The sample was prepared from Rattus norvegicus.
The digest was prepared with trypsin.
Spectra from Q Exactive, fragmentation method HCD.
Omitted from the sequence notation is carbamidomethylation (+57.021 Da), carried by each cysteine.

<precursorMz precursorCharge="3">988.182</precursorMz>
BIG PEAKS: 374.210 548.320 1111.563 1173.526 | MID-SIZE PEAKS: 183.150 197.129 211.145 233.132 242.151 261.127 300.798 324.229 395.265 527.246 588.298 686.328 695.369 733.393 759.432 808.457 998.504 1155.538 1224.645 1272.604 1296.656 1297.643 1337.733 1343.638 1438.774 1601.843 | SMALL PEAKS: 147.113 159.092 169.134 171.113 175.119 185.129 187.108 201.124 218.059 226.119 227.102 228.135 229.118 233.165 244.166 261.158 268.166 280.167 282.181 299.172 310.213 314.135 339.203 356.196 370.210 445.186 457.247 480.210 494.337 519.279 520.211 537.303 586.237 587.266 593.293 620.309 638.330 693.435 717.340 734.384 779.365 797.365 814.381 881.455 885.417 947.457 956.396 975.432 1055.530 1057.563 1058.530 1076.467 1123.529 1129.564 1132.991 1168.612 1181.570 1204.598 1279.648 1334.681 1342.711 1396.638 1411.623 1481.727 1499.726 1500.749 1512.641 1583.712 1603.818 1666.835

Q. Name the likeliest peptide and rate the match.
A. GCVQQLQAIGLQPLLAVPTEEEPDSAAK
Confidence: very high

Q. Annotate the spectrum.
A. 147.113 y1; 201.124 y2-NH3; 218.059 b2; 242.151 internal AIG; 268.166 internal AVP; 299.172 internal GLQ; 324.229 internal PLL; 339.203 internal LQP; 370.210 internal QQL; 395.265 internal PLLA; 445.186 b4; 494.337 internal PLLAV; 586.237 internal PTEEE; 587.266 y11++; 588.298 y6; 686.328 b6; 717.340 y7; 797.365 b7-NH3; 814.381 b7; 885.417 b8; 975.432 y9; 998.504 b9; 1055.530 b10; 1076.467 y10; 1168.612 b11; 1173.526 y11; 1272.604 y12; 1279.648 b12-NH3; 1343.638 y13; 1666.835 y16
Probably mixed in: TITHELLPSINDIAAVGPESFYATNDHYFADPYLR (4+), giving 175.119 y1; 548.320 y4; 695.369 b6; 734.384 y6; 808.457 b7; 881.455 y7; 1181.570 y9